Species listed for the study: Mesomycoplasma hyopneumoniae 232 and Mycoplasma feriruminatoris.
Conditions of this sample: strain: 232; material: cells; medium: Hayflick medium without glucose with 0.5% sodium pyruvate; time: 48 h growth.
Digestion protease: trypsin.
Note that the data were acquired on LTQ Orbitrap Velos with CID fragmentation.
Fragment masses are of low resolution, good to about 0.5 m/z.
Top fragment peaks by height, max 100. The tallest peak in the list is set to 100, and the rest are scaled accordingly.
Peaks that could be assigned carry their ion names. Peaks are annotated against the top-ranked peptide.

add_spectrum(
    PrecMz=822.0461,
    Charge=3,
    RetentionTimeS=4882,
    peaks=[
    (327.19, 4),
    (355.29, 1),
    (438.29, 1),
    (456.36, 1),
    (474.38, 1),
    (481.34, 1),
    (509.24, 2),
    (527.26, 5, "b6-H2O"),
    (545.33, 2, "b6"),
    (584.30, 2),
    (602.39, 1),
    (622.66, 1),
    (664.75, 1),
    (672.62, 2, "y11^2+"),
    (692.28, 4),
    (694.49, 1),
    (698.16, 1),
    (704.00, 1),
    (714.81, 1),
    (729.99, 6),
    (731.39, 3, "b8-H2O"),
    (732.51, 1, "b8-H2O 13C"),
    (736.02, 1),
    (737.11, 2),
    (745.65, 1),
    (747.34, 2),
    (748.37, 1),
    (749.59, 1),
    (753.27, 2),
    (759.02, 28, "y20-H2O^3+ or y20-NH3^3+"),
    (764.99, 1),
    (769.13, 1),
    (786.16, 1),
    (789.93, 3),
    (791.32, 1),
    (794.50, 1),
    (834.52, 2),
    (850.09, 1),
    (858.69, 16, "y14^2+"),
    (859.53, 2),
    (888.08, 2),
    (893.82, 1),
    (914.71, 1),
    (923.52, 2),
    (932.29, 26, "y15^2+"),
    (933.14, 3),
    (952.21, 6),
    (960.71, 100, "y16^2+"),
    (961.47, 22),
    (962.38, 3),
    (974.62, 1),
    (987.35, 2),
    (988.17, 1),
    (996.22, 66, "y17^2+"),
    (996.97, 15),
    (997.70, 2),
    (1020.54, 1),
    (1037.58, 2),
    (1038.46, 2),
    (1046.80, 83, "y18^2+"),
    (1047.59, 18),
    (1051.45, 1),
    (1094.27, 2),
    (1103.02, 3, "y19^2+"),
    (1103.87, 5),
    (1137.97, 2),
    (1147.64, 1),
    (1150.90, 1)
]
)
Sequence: GDSLTAGFNEETYRDFQGTLDK
ID confidence: good
Modifications: none | Matched intensity: 69% | Bonds covered: 7 of 21 | From protein: Surface lipoprotein (p65, Q5ZZN0) | Residues: 46-67 | Precursor neutral mass: 2463.116 Da